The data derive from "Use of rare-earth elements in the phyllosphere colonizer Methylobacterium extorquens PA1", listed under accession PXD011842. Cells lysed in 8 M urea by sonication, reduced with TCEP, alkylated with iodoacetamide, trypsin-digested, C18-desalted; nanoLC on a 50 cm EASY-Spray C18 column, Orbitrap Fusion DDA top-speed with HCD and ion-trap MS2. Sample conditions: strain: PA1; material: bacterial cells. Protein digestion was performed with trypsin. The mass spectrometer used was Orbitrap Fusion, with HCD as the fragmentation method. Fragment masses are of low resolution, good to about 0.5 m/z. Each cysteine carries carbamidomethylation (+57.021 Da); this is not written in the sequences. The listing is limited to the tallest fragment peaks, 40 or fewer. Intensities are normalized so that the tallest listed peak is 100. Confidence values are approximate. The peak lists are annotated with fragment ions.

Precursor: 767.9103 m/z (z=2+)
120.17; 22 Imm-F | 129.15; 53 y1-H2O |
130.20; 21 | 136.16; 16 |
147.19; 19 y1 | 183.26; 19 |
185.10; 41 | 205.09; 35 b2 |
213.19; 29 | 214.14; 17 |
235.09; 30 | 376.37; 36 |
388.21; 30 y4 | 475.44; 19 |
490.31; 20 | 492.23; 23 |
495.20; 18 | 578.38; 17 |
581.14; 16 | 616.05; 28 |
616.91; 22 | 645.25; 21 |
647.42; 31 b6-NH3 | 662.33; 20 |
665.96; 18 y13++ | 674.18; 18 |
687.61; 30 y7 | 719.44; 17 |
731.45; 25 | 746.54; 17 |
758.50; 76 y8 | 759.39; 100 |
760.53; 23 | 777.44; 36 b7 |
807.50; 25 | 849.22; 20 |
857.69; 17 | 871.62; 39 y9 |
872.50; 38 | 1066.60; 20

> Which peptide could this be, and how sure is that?
GFTDDKIAAVEAGLK, 99%

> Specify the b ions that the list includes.
b2 and b7.